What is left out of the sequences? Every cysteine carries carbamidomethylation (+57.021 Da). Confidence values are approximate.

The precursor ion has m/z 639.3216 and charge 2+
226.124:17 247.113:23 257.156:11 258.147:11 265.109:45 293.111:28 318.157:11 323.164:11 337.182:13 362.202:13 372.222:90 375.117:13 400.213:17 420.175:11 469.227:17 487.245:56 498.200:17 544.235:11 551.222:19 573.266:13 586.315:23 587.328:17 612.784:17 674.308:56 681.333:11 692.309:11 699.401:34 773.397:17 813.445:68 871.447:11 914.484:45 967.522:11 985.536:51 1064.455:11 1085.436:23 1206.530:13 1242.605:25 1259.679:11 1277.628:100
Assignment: EYATNLVDPQK
Probability: 0.99
Modifications: none
Formula: C56H88N14O20
Precursor error: -1.0 ppm
Explained intensity: 60%
Residues the ladder does not order: E1-Y2, P9-K11
Fragment annotation:
ion	m/z
parent	1277.63
y3	372.22
y7	813.45
y4	487.25
b6-H2O	674.31
y9	985.54
y8	914.48
y6	699.40
b2	293.11
y5	586.32
internal ATNL	400.21
y2-NH3	258.15
b6	692.31
y9-H2O	967.52

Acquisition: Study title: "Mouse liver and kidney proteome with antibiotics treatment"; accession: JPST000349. The sample was prepared from Mus musculus. Liver and kidney membrane fractions (crude and plasma membrane), digested and analysed on a TripleTOF 5600 in information-dependent acquisition mode. The sample: material: liver. Enzyme used for proteolysis: trypsin. Instrument | TripleTOF 5600.